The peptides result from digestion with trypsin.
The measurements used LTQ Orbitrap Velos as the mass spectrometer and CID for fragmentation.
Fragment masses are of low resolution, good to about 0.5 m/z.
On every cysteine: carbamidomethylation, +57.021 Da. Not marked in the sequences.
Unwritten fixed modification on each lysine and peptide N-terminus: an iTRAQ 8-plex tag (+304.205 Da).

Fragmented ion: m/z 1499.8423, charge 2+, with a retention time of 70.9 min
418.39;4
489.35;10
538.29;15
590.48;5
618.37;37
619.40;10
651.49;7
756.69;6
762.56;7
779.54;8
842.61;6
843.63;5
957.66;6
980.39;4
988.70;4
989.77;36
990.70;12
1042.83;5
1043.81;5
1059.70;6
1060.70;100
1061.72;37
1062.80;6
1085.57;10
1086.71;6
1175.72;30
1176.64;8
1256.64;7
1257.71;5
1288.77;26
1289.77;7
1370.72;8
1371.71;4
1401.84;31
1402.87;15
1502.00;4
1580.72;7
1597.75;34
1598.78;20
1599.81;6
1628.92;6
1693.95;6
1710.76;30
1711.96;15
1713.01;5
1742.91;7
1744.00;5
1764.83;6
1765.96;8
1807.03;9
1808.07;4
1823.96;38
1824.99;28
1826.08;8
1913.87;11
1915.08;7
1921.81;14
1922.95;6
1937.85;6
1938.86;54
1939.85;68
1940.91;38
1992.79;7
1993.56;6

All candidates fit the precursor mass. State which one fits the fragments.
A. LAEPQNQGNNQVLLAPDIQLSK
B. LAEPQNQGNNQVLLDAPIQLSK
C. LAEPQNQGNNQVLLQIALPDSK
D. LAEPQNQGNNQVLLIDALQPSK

Option B: LAEPQNQGNNQVLLDAPIQLSK. Series b and y, matched ions: 20 for A, 23 for B, 18 for C and 19 for D.

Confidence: high, 99%
Ions assigned:
b1 418.39
b2 489.35
y2 538.29
a3 590.48
b3 618.37
b3 M+1 619.40
y3 651.49
y4-NH3 762.56
y4 779.54
y6 989.77
y6 M+1 990.70
y7 1060.70
y7 M+1 1061.72
b7 1085.57
b7 M+1 1086.71
y8 1175.72
y8 M+1 1176.64
b9 1256.64
b9 M+1 1257.71
y9 1288.77
y9 M+1 1289.77
b10 1370.72
b10 M+1 1371.71
y10 1401.84
y10 M+1 1402.87
b12-NH3 1580.72
b12 1597.75
b12 M+1 1598.78
y12 1628.92
b13-NH3 1693.95
b13 1710.76
b13 M+1 1711.96
y13 1742.91
y13 M+1 1744.00
b14-NH3 1807.03
b14-NH3 M+1 1808.07
b14 1823.96
b14 M+1 1824.99
b15 1938.86
b15 M+1 1939.85